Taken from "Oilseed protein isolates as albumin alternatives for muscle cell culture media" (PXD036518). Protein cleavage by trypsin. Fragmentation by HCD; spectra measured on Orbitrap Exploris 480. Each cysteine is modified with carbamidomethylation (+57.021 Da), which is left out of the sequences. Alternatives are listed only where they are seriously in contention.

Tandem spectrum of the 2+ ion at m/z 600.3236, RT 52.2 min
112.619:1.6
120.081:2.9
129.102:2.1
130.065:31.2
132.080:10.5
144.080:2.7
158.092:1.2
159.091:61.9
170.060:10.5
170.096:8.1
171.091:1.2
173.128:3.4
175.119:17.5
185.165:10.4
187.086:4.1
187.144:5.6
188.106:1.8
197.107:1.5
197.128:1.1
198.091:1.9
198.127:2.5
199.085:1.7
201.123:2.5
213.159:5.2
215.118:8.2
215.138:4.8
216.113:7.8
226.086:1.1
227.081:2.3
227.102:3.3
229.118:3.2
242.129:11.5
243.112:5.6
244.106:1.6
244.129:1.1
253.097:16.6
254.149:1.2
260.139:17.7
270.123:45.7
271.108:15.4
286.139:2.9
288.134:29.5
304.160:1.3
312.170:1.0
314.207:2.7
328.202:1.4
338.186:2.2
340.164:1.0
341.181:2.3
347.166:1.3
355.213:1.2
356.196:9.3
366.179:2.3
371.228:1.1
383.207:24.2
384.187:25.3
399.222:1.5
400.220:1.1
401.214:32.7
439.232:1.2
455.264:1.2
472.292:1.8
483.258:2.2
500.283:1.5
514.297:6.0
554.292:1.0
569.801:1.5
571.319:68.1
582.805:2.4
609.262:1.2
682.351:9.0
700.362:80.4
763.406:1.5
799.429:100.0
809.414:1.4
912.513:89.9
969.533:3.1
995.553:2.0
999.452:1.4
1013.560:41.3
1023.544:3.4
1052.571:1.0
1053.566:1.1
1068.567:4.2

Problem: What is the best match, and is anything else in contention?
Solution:
- WTIVEGLPER (99%)

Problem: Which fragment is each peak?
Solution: 158.092 (y1-NH3) | 159.091 (Imm-W) | 175.119 (y1) | 185.165 (internal-IV-CO) | 187.144 (internal-TI-CO) | 197.128 (internal-TI-H2O) | 201.123 (internal-VE-CO) | 213.159 (internal-IV) | 215.138 (internal-TI) | 227.102 (internal-PE) | 229.118 (internal-VE) | 260.139 (a2) | 270.123 (b2-H2O) | 286.139 (internal-VEG) | 288.134 (b2) | 304.160 (y2) | 314.207 (internal-TIV) | 383.207 (b3-H2O) | 384.187 (y3-NH3) | 399.222 (internal-IVEG) | 400.220 (y7²⁺) | 401.214 (b3) | 472.292 (a4) | 500.283 (b4) | 514.297 (y4) | 554.292 (y5-NH3) | 571.319 (y5) | 682.351 (y6-H2O) | 700.362 (y6) | 799.429 (b7) | 912.513 (y8) | 995.553 (y9-H2O) | 1013.560 (y9)

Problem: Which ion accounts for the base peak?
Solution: m/z 799.429 is b7: the first 7 residues (WTIVEGL), charge 1+.

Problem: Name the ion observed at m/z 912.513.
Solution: The m/z 912.513 peak is y8, meaning the last 8 residues (IVEGLPER), charge 1+.

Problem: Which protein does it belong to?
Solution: Trypsin inhibitor 26 kDa isoform (LOC100527742, C6K8D0, Glycine max), residues 134 to 143 (shared; other genes: 1).

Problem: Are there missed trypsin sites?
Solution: No, none.